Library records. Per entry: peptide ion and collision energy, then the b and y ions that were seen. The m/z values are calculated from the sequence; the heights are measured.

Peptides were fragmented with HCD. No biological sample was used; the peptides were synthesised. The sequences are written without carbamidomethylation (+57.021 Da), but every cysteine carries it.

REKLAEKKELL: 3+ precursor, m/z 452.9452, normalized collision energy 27
<peaks>
(132.102 33) [y1]
(245.186 8) [y2]
(264.169 8) [b4 2+]
(299.687 8) [b5 2+]
(414.246 25) [b3]
(415.753 17) [y7 2+]
(428.256 8) [b7 2+]
(492.303 17) [b8 2+]
(527.330 8) [b4]
(556.825 42) [b9 2+]
(613.367 100) [b10 2+]
(630.419 17) [y5]
(727.410 8) [b6]
(759.461 8) [y6]
(830.498 8) [y7]
</peaks>

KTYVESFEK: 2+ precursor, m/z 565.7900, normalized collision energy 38
<peaks>
(147.113 61) [y1]
(230.150 15) [b2]
(276.155 52) [y2]
(423.224 58) [y3]
(510.256 100) [y4]
(639.298 73) [y5]
(708.356 12) [b6]
(738.367 58) [y6]
(855.425 6) [b7]
(901.430 64) [y7]
(984.467 12) [b8]
(1002.478 58) [y8]
</peaks>

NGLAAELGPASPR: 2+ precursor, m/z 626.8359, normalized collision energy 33
<peaks>
(172.072 50) [b2]
(175.119 6) [y1]
(272.172 17) [y2]
(285.156 89) [b3]
(356.193 18) [b4]
(359.204 9) [y3]
(427.230 5) [b5]
(430.241 1) [y4]
(527.294 39) [y5]
(556.273 5) [b6]
(584.315 100) [y6]
(669.357 2) [b7]
(697.399 58) [y7]
(826.442 47) [y8]
(897.479 68) [y9]
(968.516 96) [y10]
(1081.600 3) [y11]
</peaks>

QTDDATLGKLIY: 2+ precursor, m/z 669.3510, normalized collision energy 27
<peaks>
(182.081 100) [y1]
(230.114 32) [b2]
(295.165 59) [y2]
(345.140 7) [b3]
(408.249 7) [y3]
(460.167 11) [b4]
(465.730 9) [b9 2+]
(522.272 85) [b10 2+]
(531.205 16) [b5]
(536.344 15) [y4]
(578.814 32) [b11 2+]
(593.366 67) [y5]
(632.252 8) [b6]
(706.450 37) [y6]
(745.336 12) [b7]
(802.358 12) [b8]
(807.497 51) [y7]
(878.535 21) [y8]
(930.453 21) [b9]
(993.562 17) [y9]
(1043.537 59) [b10]
(1108.589 48) [y10]
(1156.621 16) [b11]
(1209.636 11) [y11]
</peaks>